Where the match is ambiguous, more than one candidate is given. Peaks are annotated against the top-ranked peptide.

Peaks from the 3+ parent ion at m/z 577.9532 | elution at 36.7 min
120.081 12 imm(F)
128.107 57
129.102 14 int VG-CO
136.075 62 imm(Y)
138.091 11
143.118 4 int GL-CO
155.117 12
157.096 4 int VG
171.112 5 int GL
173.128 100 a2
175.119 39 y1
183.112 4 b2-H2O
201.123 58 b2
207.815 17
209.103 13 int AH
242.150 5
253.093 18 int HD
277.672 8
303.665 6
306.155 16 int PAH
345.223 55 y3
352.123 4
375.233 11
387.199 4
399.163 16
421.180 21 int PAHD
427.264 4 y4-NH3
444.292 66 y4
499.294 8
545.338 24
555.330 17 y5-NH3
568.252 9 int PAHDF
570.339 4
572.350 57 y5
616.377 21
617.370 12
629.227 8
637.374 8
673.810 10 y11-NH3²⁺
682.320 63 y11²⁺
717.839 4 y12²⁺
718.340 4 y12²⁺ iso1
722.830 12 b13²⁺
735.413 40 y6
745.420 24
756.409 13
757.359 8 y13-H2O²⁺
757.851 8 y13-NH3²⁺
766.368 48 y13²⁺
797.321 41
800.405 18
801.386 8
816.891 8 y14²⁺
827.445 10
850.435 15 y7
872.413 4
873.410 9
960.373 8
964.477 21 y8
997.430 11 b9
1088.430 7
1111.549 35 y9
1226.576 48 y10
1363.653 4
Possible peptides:
1. VTPAHDFNDYQVGLR | near certain, 99%
PTMs: none
Formula: C77H114N22O24
Theoretical neutral mass: 1730.8376 Da
Share of listed intensity explained: 70%
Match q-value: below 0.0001
Neutral mass: 1730.838 Da
Order not fixed by the main ion series: none

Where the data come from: Derived from Burkholderia sp. H5.7(2011). Conditions of this sample: strain: SRS-46; genome: SAMN08567954; material: cells; treatment: uranyl nitrate; dose: 1000 µM uranium; time: 1 day; medium: 4 M medium with 0.04% yeast extract. Digested with trypsin. The data come from Q Exactive.